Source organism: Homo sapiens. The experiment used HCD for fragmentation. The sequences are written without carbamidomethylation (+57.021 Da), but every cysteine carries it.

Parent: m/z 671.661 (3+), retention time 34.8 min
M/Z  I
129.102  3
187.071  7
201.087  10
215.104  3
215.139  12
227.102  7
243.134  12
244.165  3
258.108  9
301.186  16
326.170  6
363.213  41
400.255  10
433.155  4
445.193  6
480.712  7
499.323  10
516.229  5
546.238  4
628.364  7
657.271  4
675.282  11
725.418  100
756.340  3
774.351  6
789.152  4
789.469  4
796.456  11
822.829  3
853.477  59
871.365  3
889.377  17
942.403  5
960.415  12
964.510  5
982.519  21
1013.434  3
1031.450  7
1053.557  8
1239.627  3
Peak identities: 244.165: y2 +PK; 301.186: y3 +G; 400.255: y4 +V; 499.323: y5 +V; 628.364: y6 +E; 725.418: y7 +P; 363.213: y7 2+; 796.456: y8 +A; 853.477: y9 +G; 982.519: y10 +E; 1053.557: y11 +A; 1239.627: y13 +DA; 243.134: b2 +LE; 546.238: b5 +SSE; 675.282: b6 +E; 774.351: b7 +V; 889.377: b8 +D; 960.415: b9 +A; 1031.450: b10 +A; 129.102: y1-H2O; 964.510: y10-H2O; 657.271: b6-H2O; 756.340: b7-H2O; 871.365: b8-H2O; 942.403: b9-H2O; 1013.434: b10-H2O; 215.139: a2; 187.071: internal DA; 201.087: internal AE; 215.104: internal VD; 227.102: internal PE; 258.108: internal DAA; 326.170: internal PEV; 433.155: internal ESSE; 445.193: internal SEEV
Best match: LESSEEVDAAEGAPEVVGPK, probability 0.99
Elemental formula: C85H137N21O35 | Monoisotopic mass: 2011.9586 Da | Backbone bonds with an ion: 15 of 19 | Protein's organism: Homo sapiens